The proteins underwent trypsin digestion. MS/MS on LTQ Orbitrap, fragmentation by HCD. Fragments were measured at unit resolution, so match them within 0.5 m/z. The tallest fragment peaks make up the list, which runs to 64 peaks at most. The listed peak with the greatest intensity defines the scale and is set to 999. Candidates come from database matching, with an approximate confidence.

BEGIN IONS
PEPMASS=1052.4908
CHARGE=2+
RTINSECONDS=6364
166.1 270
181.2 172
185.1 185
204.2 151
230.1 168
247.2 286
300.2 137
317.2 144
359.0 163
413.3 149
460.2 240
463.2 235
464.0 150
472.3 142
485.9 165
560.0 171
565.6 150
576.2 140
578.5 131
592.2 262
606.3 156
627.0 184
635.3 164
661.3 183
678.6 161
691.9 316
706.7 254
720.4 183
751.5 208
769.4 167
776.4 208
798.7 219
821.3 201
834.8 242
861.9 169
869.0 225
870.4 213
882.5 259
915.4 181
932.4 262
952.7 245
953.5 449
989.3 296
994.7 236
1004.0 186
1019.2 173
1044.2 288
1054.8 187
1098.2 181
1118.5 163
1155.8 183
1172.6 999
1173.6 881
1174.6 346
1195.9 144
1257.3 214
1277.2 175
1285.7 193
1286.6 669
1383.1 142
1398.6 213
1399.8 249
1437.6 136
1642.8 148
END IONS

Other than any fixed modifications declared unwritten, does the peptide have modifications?
Yes, report oxidation on M2 and carbamidomethylation on C12.

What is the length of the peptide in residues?
18 residues long.

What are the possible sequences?
VM[Oxidation]TDNELLGYAC[Carbamidomethyl]EQFLGK
Estimated confidence: 99%

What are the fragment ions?
204.2 → y2+
247.2 → b2+
300.2 → y3-NH3+
317.2 → y3+
463.2 → b4+
560.0 → b5-NH3+
592.2 → y5+
821.3 → y14++
915.4 → b8-NH3+
932.4 → b8+
1172.6 → y10+
1173.6 → y10+ iso1
1285.7 → y11+
1398.6 → y12+

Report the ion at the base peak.
m/z 1172.6 is assigned as y10+, that is, the last 10 residues (GYACEQFLGK), charge 1+.

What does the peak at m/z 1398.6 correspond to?
m/z: 1398.6 | Ion: y12+ | Description: the last 12 residues (LLGYACEQFLGK), charge 1+

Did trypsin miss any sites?
There are none.

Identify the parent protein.
Flotillin-2a (flot2a, Q98TZ8), residues 77 to 94.